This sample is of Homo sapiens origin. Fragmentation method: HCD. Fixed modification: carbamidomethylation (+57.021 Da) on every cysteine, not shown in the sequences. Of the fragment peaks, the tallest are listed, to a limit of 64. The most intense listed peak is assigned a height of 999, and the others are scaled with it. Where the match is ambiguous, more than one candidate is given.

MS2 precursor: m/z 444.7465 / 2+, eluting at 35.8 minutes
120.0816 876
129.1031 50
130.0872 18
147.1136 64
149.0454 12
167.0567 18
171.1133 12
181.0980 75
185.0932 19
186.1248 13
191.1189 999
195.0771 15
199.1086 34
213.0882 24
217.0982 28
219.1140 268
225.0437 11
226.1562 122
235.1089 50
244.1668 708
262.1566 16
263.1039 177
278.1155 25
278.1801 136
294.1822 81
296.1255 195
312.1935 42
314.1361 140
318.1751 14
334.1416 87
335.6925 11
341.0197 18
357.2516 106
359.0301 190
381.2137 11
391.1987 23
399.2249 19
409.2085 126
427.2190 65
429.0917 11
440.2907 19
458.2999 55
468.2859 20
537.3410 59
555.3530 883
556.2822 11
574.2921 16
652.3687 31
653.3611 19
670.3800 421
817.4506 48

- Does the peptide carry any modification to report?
  Modifications to report: none.

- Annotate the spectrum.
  {"191.1189": "a2", "555.3530": "y5", "120.0816": "imm(F)", "244.1668": "y2", "670.3800": "y6", "219.1140": "b2", "296.1255": "internal DPT-H2O", "263.1039": "internal FD", "314.1361": "internal DPT", "278.1801": "y5 2+", "226.1562": "y2-H2O", "357.2516": "y3", "334.1416": "b3", "294.1822": "internal PTL-H2O", "181.0980": "internal PT-H2O", "427.2190": "internal DPTL", "147.1136": "y1", "537.3410": "y5-H2O", "458.2999": "y4", "129.1031": "y1-H2O", "235.1089": "internal FD-CO", "817.4506": "y7", "312.1935": "internal PTL", "199.1086": "internal PT", "652.3687": "y6-H2O", "213.0882": "internal DP", "185.0932": "internal DP-CO", "440.2907": "y4-H2O", "130.0872": "y1-NH3", "171.1133": "internal PT-CO", "335.6925": "y6 2+"}

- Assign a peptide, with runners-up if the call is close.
  AFDPTLPK
ID confidence: very high